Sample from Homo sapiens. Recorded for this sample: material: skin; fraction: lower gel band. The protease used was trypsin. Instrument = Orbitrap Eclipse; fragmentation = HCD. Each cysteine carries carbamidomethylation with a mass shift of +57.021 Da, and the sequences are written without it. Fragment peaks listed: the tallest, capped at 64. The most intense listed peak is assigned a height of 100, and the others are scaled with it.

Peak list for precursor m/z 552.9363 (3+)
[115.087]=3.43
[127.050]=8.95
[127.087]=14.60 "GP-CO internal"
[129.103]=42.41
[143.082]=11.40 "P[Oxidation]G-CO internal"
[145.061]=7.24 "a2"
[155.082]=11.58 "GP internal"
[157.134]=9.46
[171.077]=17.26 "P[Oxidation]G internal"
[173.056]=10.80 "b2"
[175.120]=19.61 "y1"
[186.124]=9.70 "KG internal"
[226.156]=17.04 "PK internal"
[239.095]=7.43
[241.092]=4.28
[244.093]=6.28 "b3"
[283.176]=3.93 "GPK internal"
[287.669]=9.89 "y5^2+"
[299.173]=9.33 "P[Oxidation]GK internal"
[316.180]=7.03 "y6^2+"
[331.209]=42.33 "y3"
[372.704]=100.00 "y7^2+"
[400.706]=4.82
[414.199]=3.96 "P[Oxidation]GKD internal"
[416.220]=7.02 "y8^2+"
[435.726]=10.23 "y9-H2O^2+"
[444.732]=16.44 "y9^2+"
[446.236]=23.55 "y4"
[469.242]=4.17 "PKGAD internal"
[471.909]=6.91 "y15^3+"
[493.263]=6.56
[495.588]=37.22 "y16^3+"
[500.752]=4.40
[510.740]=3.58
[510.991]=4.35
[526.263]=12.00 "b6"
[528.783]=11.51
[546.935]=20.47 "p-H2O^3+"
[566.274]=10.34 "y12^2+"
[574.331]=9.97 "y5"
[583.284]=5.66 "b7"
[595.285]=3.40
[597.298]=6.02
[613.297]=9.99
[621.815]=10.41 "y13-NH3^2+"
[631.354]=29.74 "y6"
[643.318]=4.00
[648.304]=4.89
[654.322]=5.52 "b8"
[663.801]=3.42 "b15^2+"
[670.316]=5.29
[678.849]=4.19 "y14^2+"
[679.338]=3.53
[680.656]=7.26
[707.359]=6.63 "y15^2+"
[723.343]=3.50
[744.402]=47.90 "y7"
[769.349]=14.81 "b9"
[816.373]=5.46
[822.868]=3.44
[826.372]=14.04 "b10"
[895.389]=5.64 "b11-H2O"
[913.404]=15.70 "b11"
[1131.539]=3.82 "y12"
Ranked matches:
- GDAGPKGADGSP[Oxidation]GKDGVR (prob. 0.90)
Mods: oxidation on P12; Elemental formula: C66H109N23O27; Calculated mass: 1655.7863 Da; Precursor mass error: +0.4 ppm; Explained intensity: 79%; Cleavages seen: 14 of 17; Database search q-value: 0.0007; Protein match: Collagen alpha-1(I) chain (COL1A1, P02452); Protein positions: 746-763